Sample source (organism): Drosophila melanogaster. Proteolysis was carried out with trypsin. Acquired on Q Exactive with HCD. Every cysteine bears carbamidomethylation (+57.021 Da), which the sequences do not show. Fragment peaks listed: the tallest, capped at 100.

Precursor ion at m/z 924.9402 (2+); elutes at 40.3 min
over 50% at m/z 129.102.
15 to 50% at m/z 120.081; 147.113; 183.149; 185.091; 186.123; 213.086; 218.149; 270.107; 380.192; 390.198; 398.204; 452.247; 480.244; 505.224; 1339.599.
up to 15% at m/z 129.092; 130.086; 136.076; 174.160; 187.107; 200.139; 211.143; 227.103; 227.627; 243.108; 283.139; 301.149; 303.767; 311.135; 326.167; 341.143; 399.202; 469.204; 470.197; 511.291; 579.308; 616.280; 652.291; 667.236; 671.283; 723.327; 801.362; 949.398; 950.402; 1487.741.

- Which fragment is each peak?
  y1 +K 147.11
y2 +A 218.15
y4 +GD 390.20
y5 +N(+0.98) 505.22
y6 +F 652.29
y7 +A 723.33
b2 +IP 211.14
b3 +D 326.17
b5 +GK 511.29
y1-H2O 129.10
y1-NH3 130.09
y2-H2O 200.14
a2 183.15
internal PDG 270.11
internal DGK 301.15
internal PEN 341.14
internal PDGK 398.20
internal PENQ 469.20
Imm-F 120.08

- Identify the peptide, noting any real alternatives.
  IPDGKPENQFAFN(+0.98)GDAK
Estimated confidence: 0.99

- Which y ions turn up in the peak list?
  y1, y2, y4, y5, y6 and y7.